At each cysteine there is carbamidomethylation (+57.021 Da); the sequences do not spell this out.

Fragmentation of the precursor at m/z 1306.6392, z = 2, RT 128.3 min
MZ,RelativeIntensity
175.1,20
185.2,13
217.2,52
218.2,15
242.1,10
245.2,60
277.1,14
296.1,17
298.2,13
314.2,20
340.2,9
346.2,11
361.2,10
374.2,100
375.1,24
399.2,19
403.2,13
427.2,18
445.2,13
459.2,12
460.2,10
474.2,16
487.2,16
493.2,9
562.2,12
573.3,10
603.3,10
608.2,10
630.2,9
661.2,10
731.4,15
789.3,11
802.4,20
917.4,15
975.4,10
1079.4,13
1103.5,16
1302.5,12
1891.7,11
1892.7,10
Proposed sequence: YAPFEIPSEIYAQWDAKEAGQAK [confident]
Modified residues: none
Molecular formula: C121H174N28O37
Precursor error: +1.7 ppm
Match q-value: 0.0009
Taxon: Escherichia coli
Neutral mass: 2611.264 Da
Stretches of unproven order: Y1-E5, I6-Y11, A12-Q13, Q21-K23
Peak labels:
m/z 346.2: y3
m/z 403.2: y4
m/z 474.2: y5
m/z 603.3: y6
m/z 731.4: y7
m/z 802.4: y8
m/z 917.4: y9
m/z 1103.5: y10
m/z 1302.5: y12
m/z 608.2: b5
m/z 217.2: b2-H2O
m/z 314.2: b3-H2O

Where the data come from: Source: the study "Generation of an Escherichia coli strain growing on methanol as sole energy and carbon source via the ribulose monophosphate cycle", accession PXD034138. This sample is of Escherichia coli origin. Recorded for this sample: material: cells. Protein digestion was performed with trypsin. Instrument used: Orbitrap Fusion Lumos. Fragments were measured at unit resolution, so match them within 0.5 m/z.